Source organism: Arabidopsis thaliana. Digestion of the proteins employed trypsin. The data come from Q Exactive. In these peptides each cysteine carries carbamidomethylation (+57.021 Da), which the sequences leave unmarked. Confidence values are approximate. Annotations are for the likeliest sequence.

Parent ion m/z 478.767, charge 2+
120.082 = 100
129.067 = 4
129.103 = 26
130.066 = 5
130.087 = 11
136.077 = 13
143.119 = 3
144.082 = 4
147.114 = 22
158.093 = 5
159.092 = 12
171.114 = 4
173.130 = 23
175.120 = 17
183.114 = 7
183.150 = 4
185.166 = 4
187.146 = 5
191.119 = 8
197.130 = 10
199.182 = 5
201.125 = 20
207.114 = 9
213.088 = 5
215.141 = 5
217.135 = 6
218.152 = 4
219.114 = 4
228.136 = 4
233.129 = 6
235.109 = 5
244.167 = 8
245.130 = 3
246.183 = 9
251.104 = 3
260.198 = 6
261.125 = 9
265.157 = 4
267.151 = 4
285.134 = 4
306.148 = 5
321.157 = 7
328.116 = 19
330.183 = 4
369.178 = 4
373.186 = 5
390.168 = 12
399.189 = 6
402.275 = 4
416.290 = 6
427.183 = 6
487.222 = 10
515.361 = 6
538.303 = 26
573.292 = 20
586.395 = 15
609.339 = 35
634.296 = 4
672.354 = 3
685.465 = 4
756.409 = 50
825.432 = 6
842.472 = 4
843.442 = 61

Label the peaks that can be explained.
175.120 → y1 +R
538.303 → y4 +SLY
609.339 → y5 +A
756.409 → y6 +F
843.442 → y7 +S
201.125 → b2 +IS
158.093 → y1-NH3
321.157 → y2-NH3
825.432 → y7-H2O
183.114 → b2-H2O
330.183 → b3-H2O
173.130 → a2
191.119 → FA-CO internal
207.114 → SF-CO internal
219.114 → FA internal
235.109 → SF internal
306.148 → SFA internal
120.082 → F immonium
136.077 → Y immonium

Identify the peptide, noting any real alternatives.
ISFASLYR (99%)

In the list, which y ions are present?
y1, y4, y5, y6 and y7.

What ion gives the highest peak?
The peak at m/z 120.082 comes from F immonium, that is, the immonium ion of phenylalanine.

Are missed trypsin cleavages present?
None present.